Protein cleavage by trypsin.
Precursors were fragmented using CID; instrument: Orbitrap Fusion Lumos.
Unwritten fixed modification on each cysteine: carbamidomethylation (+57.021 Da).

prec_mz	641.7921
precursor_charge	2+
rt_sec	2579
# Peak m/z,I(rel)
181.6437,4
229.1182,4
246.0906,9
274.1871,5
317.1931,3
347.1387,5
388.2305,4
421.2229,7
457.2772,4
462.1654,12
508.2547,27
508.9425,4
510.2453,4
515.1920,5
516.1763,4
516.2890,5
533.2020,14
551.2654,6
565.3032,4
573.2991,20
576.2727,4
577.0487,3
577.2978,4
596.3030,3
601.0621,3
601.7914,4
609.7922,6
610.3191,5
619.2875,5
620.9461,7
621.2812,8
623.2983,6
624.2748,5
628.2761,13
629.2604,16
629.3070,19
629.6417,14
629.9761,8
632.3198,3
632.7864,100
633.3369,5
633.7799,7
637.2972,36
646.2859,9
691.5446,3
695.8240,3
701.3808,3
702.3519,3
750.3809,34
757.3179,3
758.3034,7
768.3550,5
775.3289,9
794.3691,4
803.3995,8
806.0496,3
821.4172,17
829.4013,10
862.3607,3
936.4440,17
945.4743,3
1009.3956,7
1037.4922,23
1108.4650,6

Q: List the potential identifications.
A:
1. MNTDAIESM[Oxidation]VR | 0.99

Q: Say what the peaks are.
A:
mz,ion
274.1871,y2
421.2229,y3
508.2547,y4
637.2972,y5
750.3809,y6
821.4172,y7
936.4440,y8
1037.4922,y9
576.2727,y10²⁺
246.0906,b2
347.1387,b3
462.1654,b4
533.2020,b5
646.2859,b6
775.3289,b7
862.3607,b8
1009.3956,b9
1108.4650,b10
573.2991,y5-CH4SO
619.2875,y5-H2O
510.2453,y9-H2O²⁺
515.1920,b5-H2O
516.1763,b5-NH3
628.2761,b6-H2O
629.2604,b6-NH3
757.3179,b7-H2O
758.3034,b7-NH3
609.7922,parent-CH4SO²⁺
632.7864,parent-H2O²⁺

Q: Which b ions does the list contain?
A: b2, b3, b4, b5, b6, b7, b8, b9 and b10.

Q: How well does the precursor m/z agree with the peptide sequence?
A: Against the calculated m/z of 641.7919, the error is +0.3 ppm.